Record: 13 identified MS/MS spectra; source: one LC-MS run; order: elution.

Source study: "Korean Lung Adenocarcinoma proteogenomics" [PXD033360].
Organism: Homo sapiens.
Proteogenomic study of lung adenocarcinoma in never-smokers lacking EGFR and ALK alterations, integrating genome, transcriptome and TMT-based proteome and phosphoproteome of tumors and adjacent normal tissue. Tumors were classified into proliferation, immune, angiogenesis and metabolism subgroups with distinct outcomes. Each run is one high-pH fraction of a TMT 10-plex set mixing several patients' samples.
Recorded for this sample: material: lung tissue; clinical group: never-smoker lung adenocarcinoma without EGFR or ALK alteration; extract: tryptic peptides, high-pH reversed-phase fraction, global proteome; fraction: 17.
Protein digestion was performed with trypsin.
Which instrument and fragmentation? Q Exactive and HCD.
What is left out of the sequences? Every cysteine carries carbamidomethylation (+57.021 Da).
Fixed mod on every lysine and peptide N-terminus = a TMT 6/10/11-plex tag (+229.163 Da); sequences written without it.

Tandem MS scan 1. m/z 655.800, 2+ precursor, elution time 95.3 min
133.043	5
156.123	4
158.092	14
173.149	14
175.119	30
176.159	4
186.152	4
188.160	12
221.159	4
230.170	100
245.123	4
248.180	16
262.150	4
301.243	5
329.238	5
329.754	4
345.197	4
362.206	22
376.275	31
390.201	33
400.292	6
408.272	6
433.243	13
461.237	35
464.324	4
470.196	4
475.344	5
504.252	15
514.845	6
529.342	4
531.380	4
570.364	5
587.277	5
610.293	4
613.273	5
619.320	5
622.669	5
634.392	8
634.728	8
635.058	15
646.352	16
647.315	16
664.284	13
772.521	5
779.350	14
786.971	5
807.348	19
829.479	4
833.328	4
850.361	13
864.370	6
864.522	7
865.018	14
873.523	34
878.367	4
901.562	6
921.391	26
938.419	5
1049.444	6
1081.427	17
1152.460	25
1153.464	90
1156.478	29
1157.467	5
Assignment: CAWCGGQSR 0.99
Chemical formula: C50[13C]4H84N17[15N]O16S2
From protein: Plexin-B2 (PLXNB2, O15031)
Residues: 779-787
Annotated peaks: 133.043 imm C(cam), 158.092 y1-17, 175.119 y1, 230.170 whole tag, 245.123 y2-17, 262.150 y2, 362.206 a1, 390.201 b1, 433.243 a2, 461.237 b2, 504.252 y5, 619.320 a3, 647.315 b3, 664.284 y6, 779.350 a4, 807.348 b4, 833.328 y7-17, 850.361 y7, 864.370 b5, 921.391 b6, 1049.444 b7

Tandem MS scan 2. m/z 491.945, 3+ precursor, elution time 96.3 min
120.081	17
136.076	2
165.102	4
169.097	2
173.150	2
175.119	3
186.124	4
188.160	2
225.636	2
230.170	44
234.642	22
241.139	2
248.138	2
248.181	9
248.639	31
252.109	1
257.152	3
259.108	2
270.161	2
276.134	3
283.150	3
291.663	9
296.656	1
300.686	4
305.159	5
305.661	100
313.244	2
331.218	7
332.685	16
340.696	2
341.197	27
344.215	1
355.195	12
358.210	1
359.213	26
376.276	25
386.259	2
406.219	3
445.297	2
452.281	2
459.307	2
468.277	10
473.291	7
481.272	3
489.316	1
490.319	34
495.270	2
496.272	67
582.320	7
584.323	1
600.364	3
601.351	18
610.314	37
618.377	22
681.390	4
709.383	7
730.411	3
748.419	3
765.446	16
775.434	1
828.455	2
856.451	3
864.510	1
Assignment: EHNVFQNK 0.99
Chemical formula: C60[13C]8H106N16[15N]2O18
From protein: Kinectin (KTN1, Q86UP2)
Residues: 386-393
Annotated peaks: 120.081 imm F, 230.170 whole tag, 248.138 int(FQ-28), 248.639 b2^2, 252.109 int(HN), 276.134 int(FQ), 296.656 b3-18^2, 305.661 b3^2, 331.218 a1, 355.195 b4^2, 359.213 b1, 376.276 y1, 468.277 a2, 473.291 y2-17, 481.272 y6-17^2, 490.319 y2, 496.272 b2, 582.320 a3, 600.364 y3-18, 601.351 y3-17, 610.314 b3, 618.377 y3, 681.390 a4, 709.383 b4, 748.419 y4-17, 765.446 y4, 828.455 a5, 856.451 b5, 864.510 y5

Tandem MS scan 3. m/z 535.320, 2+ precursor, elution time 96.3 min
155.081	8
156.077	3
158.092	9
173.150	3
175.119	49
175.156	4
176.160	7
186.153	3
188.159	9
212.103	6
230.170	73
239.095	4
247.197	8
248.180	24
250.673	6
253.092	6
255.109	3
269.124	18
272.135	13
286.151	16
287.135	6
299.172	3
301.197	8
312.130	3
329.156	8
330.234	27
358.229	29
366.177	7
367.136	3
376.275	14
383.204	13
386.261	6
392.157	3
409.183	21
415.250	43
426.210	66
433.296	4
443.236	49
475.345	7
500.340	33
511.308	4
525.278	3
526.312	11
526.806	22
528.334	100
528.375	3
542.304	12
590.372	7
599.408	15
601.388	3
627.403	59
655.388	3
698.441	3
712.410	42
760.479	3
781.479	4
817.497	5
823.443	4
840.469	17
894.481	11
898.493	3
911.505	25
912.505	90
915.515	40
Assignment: QGIVPGNR 0.99
Chemical formula: C43[13C]4H81N14[15N]O13
Annotated peaks: 155.081 int(PG), 158.092 y1-17, 175.119 y1, 230.170 whole tag, 269.124 int(PGN), 272.135 y2-17, 329.156 y3-17, 330.234 a1, 358.229 b1, 415.250 b2, 426.210 y4-17, 443.236 y4, 500.340 a3, 511.308 b3-17, 525.278 y5-17, 526.312 precursor-18^2, 526.806 precursor-17^2, 528.334 b3, 542.304 y5, 599.408 a4, 627.403 b4, 655.388 y6, 712.410 y7, 781.479 b6

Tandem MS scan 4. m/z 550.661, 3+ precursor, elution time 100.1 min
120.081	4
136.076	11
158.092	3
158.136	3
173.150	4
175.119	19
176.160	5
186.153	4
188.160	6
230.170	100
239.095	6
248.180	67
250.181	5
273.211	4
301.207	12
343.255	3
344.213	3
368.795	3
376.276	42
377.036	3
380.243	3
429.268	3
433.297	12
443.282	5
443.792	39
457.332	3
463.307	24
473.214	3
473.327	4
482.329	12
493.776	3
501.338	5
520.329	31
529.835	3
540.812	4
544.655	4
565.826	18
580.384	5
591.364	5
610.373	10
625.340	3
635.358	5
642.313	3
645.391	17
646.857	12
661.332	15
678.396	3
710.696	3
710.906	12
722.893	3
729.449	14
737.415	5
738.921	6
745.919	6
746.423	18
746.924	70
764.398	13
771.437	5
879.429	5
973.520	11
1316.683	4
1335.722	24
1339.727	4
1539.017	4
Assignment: AKLDEDSGK 0.99
Chemical formula: C63[13C]12H127N14[15N]3O23
From protein: Oxysterol-binding protein-related protein 2 (OSBPL2, Q9H1P3)
Residues: 330-338
Annotated peaks: 230.170 whole tag, 273.211 a1, 301.207 b1, 376.276 y1, 433.297 y2, 443.792 b4^2, 520.329 y3, 544.655 precursor-18^3, 565.826 b6^2, 635.358 y4, 764.398 y5, 879.429 y6

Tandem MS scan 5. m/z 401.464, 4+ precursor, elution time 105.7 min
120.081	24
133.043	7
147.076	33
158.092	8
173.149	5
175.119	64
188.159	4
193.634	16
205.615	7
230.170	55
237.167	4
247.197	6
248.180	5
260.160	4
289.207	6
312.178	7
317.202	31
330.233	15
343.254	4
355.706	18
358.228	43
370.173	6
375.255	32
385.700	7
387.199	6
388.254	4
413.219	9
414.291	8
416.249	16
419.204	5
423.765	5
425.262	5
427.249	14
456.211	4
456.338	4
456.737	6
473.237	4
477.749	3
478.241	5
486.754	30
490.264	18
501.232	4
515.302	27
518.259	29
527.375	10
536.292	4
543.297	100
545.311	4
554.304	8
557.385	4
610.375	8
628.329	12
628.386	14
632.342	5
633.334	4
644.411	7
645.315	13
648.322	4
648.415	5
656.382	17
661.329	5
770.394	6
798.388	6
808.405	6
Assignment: QCIFDRELHR 0.99
Chemical formula: C66[13C]4H112N21[15N]O19S
From protein: Laminin subunit gamma-2 (LAMC2, Q13753)
Residues: 36-45
Annotated peaks: 120.081 imm F, 133.043 imm C(cam), 158.092 y1-17, 175.119 y1, 230.170 whole tag, 312.178 y2, 330.233 a1, 355.706 y5^2, 358.228 b1, 413.219 y6^2, 419.204 int(FDR), 425.262 y3, 477.749 y7-18^2, 478.241 y7-17^2, 486.754 y7^2, 490.264 a2, 501.232 b2-17, 518.259 b2, 536.292 y4-18, 543.297 y8^2, 554.304 y4, 808.405 y6-17

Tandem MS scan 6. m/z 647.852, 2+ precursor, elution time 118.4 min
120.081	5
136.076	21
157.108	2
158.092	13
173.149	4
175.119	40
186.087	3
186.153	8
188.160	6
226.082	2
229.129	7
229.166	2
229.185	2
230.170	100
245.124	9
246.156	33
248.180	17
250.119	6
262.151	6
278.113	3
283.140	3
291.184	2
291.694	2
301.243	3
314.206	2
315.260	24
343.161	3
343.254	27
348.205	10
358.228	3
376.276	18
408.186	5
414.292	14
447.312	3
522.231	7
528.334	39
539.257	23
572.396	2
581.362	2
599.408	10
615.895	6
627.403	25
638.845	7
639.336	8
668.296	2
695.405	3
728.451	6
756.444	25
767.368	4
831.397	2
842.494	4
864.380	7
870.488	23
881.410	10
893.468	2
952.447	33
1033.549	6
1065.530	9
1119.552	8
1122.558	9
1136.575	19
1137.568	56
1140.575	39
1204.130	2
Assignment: LANVENYSR 0.99
Chemical formula: C53[13C]4H92N15[15N]O18
From protein: Neurobeachin-like protein 1 (NBEAL1, Q6ZS30)
Residues: 1801-1809
Annotated peaks: 136.076 imm Y, 157.108 y1-18, 158.092 y1-17, 175.119 y1, 186.087 int(AN), 230.170 whole tag, 245.124 y2-17, 250.119 int(NY-28), 262.151 y2, 278.113 int(NY), 315.260 a1, 343.161 int(NVE), 343.254 b1, 408.186 y3-17, 414.292 b2, 522.231 y4-17, 528.334 b3, 539.257 y4, 599.408 a4, 627.403 b4, 638.845 precursor-18^2, 639.336 precursor-17^2, 668.296 y5, 728.451 a5, 756.444 b5, 767.368 y6, 842.494 a6, 864.380 y7-17, 870.488 b6, 881.410 y7, 952.447 y8, 1033.549 b7

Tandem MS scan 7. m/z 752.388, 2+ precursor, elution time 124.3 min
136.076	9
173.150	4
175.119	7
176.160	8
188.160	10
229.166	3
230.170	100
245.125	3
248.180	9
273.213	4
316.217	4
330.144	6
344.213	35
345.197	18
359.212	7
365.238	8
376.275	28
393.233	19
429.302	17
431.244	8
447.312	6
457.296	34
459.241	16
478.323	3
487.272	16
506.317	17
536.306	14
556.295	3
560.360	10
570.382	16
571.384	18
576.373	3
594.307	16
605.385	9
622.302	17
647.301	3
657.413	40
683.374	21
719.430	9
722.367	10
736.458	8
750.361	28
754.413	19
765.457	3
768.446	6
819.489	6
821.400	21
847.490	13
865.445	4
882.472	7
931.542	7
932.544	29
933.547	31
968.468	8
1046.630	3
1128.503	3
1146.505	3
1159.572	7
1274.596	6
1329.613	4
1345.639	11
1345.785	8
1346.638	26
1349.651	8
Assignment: DNYQAFCK 0.99
Chemical formula: C61[13C]8H104N14[15N]2O19S
From protein: Desmoplakin (DSP, P15924)
Residues: 893-900
Annotated peaks: 136.076 imm Y, 230.170 whole tag, 345.197 b1, 376.275 y1, 431.244 a2, 459.241 b2, 536.306 y2, 594.307 a3, 622.302 b3, 683.374 y3, 722.367 a4, 750.361 b4, 754.413 y4, 821.400 b5, 865.445 y5-17, 882.472 y5, 968.468 b6, 1128.503 b7, 1159.572 y7

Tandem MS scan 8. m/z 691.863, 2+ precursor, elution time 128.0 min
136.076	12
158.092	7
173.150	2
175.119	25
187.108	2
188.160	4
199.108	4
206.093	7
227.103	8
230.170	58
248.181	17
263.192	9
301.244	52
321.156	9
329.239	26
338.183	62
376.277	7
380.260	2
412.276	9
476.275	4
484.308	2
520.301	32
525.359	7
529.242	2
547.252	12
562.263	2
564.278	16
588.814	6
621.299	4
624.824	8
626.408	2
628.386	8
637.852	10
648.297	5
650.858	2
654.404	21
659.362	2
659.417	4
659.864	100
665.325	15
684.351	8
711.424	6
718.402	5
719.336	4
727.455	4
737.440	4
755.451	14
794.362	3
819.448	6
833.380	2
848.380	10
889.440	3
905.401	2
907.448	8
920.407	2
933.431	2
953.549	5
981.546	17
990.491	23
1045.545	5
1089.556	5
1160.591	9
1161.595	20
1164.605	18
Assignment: VM[Oxidation]LETPEYR 0.99
Chemical formula: C58[13C]4H100N13[15N]O19S
Annotated peaks: 136.076 imm Y, 158.092 y1-17, 175.119 y1, 230.170 whole tag, 301.244 a1, 321.156 y2-17, 329.239 b1, 338.183 y2, 412.276 b2-64, 476.275 b2, 525.359 b3-64, 547.252 y4-17, 564.278 y4, 648.297 y5-17, 654.404 b4-64, 659.864 precursor-64^2, 665.325 y5, 718.402 b4, 755.451 b5-64, 794.362 y6, 819.448 b5, 889.440 y7-18, 907.448 y7, 981.546 b7-64, 990.491 y8-64, 1045.545 b7

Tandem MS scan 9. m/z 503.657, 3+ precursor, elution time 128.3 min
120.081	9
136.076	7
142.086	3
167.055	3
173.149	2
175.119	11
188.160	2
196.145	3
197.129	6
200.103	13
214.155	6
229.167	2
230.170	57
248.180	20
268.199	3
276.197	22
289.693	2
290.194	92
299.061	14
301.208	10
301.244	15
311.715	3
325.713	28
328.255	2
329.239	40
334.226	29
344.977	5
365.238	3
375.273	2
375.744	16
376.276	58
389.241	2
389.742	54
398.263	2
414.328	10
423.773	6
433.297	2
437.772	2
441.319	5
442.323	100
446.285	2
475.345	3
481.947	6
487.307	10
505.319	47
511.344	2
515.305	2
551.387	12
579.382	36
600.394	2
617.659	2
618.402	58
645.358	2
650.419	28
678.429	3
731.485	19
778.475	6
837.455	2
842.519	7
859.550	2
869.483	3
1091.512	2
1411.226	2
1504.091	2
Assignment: VLHAQILEK 0.99
Chemical formula: C64[13C]8H123N15[15N]2O17
From protein: Angiomotin-like protein 2 (AMOTL2, Q9Y2J4)
Residues: 631-639
Annotated peaks: 200.103 int(AQ), 230.170 whole tag, 290.194 b3^2, 301.244 a1, 325.713 b4^2, 329.239 b1, 376.276 y1, 389.742 b5^2, 414.328 a2, 437.772 b6-17^2, 442.323 b2, 446.285 b6^2, 487.307 y2-18, 505.319 y2, 551.387 a3, 579.382 b3, 600.394 y3-18, 618.402 y3, 650.419 b4, 731.485 y4, 778.475 b5, 842.519 y5-17, 859.550 y5

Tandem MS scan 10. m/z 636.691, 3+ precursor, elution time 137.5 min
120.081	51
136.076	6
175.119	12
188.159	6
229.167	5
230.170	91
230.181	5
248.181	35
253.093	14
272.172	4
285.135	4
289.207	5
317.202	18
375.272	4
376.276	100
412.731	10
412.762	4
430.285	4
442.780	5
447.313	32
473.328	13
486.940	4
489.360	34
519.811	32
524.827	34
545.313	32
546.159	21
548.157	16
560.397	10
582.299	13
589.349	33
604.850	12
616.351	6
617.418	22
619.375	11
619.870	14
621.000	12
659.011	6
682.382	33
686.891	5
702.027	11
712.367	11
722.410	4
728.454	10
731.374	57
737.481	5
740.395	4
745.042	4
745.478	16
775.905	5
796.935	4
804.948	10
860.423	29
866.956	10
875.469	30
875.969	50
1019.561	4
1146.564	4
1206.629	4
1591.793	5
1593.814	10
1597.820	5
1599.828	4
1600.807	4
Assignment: SLDADEFRQGLAK 0.99
Chemical formula: C78[13C]8H140N20[15N]2O26
From protein: Calcyphosin (CAPS, Q13938)
Residues: 126-138
Annotated peaks: 120.081 imm F, 230.170 whole tag, 289.207 a1, 317.202 b1, 376.276 y1, 430.285 b2, 442.780 y6-17^2, 447.313 y2, 524.827 y7^2, 545.313 b3, 560.397 y3, 582.299 b8^2, 589.349 y8^2, 616.351 b4, 617.418 y4, 682.382 y10^2, 728.454 y5-17, 731.374 b5, 745.478 y5, 860.423 b6, 1146.564 b8-17

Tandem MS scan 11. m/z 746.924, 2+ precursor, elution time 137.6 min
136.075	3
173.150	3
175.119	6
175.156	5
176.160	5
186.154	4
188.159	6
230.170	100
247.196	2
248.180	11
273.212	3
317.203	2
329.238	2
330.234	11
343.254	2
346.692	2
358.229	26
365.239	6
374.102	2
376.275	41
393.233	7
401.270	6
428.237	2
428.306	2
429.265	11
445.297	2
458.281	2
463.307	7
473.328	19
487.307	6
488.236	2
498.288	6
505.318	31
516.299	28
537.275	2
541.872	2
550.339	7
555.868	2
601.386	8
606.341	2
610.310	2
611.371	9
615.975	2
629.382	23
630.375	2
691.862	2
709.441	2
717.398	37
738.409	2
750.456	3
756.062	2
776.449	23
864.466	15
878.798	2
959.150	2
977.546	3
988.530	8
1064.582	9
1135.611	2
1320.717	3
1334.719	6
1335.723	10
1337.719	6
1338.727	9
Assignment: QASLFPDEK 0.99
Chemical formula: C62[13C]8H111N13[15N]2O20
From protein: Exosome complex component 10 (EXOSC10, Q01780)
Residues: 634-642
Annotated peaks: 230.170 whole tag, 330.234 a1, 358.229 b1, 376.275 y1, 401.270 a2, 429.265 b2, 487.307 y2-18, 498.288 b3-18, 505.318 y2, 516.299 b3, 601.386 a4, 611.371 b4-18, 629.382 b4, 717.398 y4, 738.409 precursor-17^2, 776.449 b5, 864.466 y5, 977.546 y6, 988.530 b7, 1064.582 y7, 1135.611 y8

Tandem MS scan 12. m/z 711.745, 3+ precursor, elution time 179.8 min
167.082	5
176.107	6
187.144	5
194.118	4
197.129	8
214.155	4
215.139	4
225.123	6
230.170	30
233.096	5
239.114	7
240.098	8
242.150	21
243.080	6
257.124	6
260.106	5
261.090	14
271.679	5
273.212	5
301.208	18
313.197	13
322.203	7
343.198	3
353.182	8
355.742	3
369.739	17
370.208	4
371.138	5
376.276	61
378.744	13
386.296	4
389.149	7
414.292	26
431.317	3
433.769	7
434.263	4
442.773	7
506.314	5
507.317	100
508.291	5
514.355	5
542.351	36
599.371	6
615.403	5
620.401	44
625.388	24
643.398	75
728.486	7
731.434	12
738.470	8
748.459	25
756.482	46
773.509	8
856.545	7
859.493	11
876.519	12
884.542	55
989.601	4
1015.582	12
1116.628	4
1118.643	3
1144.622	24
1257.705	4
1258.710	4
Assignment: AIQTLQMELQQIMK 0.99
Chemical formula: C88[13C]8H167N21[15N]2O26S2
From protein: Glutamine--fructose-6-phosphate aminotransferase [isomerizing] 2 (GFPT2, O94808)
Residues: 306-319
Annotated peaks: 187.144 int(TL-28), 197.129 int(TL-18), 214.155 int(IQ-28), 215.139 int(TL), 230.170 whole tag, 233.096 int(ME-28), 242.150 int(IQ), 243.080 int(ME-18), 257.124 int(QQ), 260.106 int(QM), 261.090 int(ME), 273.212 a1, 301.208 b1, 343.198 int(IQT), 370.208 int(LQQ), 371.138 int(QME-18), 376.276 y1, 386.296 a2, 389.149 int(QME), 414.292 b2, 507.317 y2, 514.355 a3, 542.351 b3, 615.403 a4, 620.401 y3, 625.388 b4-18, 643.398 b4, 728.486 a5, 731.434 y4-17, 738.470 b5-18, 748.459 y4, 756.482 b5, 856.545 a6, 859.493 y5-17, 876.519 y5, 884.542 b6, 989.601 y6, 1015.582 b7, 1116.628 a8, 1118.643 y7, 1144.622 b8, 1257.705 b9, 1258.710 b9 iso1

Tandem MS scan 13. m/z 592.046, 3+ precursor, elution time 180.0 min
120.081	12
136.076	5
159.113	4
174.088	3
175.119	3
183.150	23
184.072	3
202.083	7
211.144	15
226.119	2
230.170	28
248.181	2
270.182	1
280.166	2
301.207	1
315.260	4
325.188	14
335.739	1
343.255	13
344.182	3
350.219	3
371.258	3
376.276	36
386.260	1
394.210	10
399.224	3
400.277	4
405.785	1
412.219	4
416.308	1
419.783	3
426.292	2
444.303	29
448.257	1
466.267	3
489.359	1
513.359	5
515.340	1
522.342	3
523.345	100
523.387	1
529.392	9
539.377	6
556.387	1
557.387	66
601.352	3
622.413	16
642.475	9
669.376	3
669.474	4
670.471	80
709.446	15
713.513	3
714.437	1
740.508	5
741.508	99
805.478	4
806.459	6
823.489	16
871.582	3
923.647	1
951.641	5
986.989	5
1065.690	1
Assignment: LTLLAPLNSVFK 0.99
Chemical formula: C79[13C]8H146N16[15N]2O20
From protein: Transforming growth factor-beta-induced protein ig-h3 (TGFBI, Q15582)
Residues: 410-421
Annotated peaks: 120.081 imm F, 174.088 int(NS-28), 183.150 int(PL-28), 184.072 int(NS-18), 202.083 int(NS), 211.144 int(PL), 230.170 whole tag, 315.260 a1, 325.188 int(PLN), 343.255 b1, 376.276 y1, 412.219 int(PLNS), 416.308 a2, 426.292 b2-18, 444.303 b2, 523.345 y2, 529.392 a3, 539.377 b3-18, 557.387 b3, 622.413 y3, 642.475 a4, 670.471 b4, 709.446 y4, 713.513 a5, 741.508 b5, 805.478 y5-18, 806.459 y5-17, 823.489 y5, 923.647 a7, 951.641 b7, 1065.690 b8